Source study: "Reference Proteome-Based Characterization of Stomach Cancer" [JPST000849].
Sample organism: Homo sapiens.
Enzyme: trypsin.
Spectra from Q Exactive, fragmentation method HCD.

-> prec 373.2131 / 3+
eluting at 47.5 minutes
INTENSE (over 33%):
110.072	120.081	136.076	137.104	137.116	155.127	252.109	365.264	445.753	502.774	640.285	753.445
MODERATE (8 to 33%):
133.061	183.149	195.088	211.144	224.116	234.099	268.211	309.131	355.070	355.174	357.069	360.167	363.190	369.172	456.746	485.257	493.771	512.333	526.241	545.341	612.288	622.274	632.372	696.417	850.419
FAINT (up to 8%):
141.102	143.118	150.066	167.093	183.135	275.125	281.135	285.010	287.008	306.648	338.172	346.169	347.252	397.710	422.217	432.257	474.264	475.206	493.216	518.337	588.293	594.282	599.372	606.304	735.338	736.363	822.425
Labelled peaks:
- y1, 155.127
- y2, 268.211
- y3, 365.264
- y3++, 183.135
- y4, 512.333
- y6, 696.417
- y7, 753.445
- y8++, 445.753
- y9++, 474.264
- y10++, 502.774
- b5, 422.217
- b7, 606.304
- b9, 850.419
- y1-H2O, 137.116
- y3-H2O, 347.252
- y10-H2O++, 493.771
- b7-H2O, 588.293
- a2, 143.118
- a9, 822.425
- int(GH-CO), 167.093
- int(PL-CO), 183.149
- int(GH), 195.088
- int(PL), 211.144
- int(GGH), 252.109
- int(GGHG), 309.131
- Imm-H, 110.072
- Imm-F, 120.081
Rank 1: LGGHGPSFPLK[+8.0142], 99%
PTMs: a heavy SILAC label on K11
Chemical formula: C46[13C]6H80N12[15N]2O13
Calculated monoisotopic mass: 1116.6171 Da
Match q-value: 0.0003
Taxon: Homo sapiens
Order not shown by the fragments: P6-S7